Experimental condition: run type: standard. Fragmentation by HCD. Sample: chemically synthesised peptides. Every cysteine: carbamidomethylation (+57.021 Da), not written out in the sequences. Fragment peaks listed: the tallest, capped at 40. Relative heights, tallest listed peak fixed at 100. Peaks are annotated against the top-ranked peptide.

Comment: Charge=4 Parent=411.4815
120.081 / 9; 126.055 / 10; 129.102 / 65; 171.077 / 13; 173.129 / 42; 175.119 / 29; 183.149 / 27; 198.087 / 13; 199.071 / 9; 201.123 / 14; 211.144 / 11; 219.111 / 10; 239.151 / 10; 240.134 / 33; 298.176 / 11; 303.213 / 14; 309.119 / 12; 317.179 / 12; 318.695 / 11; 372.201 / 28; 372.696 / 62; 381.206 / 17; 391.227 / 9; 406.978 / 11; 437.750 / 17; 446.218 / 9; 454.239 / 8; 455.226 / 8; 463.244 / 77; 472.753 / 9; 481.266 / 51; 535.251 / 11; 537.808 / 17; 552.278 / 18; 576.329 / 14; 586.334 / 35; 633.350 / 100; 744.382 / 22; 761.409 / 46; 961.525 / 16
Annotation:
175.12 y1
303.21 y2
463.24 y3
576.33 y4
633.35 y5
317.18 y5^2
761.41 y6
381.21 y6^2
437.75 y7^2
961.53 y8
481.27 y8^2
537.81 y9^2
586.33 y10^2
391.23 y10^3
446.22 y3-17
744.38 y6-17
372.70 y6-17^2
472.75 y8-17^2
198.09 b2-18
199.07 b2-17
454.24 b4-18
455.23 b4-17
552.28 b5-17
406.98 p-18^4
173.13 int(LS-28)
183.15 int(PL-28)
201.12 int(LS)
211.14 int(PL)
298.18 int(PLS)
Putative peptide: QSQKPLSLQGICKR
How sure: 99%
Error: -1.0 ppm
Precursor neutral mass: 1641.897 Da